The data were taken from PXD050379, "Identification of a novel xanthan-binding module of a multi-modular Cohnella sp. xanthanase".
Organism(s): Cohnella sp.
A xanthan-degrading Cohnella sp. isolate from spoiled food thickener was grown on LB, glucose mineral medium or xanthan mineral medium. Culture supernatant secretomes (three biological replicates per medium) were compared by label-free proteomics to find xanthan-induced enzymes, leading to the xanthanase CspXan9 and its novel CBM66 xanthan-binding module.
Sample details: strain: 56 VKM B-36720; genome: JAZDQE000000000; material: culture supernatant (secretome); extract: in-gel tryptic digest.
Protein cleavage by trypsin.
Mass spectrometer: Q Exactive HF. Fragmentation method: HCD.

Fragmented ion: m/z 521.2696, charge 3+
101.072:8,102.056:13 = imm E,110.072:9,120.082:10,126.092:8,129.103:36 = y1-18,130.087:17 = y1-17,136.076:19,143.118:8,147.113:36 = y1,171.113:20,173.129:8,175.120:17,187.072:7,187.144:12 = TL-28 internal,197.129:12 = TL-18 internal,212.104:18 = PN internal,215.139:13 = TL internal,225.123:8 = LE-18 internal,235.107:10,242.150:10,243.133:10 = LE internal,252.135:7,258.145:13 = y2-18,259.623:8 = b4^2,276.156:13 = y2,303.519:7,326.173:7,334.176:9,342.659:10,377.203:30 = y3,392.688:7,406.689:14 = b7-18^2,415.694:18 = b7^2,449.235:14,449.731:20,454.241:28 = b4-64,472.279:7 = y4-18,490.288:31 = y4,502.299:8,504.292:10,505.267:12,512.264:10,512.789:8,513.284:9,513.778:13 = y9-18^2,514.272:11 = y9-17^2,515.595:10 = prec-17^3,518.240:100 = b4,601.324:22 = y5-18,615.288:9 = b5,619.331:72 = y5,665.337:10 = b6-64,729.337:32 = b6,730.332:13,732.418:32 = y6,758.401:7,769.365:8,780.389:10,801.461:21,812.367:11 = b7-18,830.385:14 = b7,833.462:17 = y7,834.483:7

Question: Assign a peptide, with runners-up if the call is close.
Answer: M[Oxidation]RVDPNTLELTEK
Assignment confidence: almost certain

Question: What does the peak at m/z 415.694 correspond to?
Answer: You are looking at b7^2 at m/z 415.694, which corresponds to the first 7 residues (MRVDPNT), charge 2+.

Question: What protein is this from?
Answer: Small ribosomal subunit protein uS5 (rpsE, A0A3D9HUG7, Cohnella phaseoli), residues 1 to 13; it is shared, with other genes numbering 1.

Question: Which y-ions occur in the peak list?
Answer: y1, y2, y3, y4, y5, y6 and y7.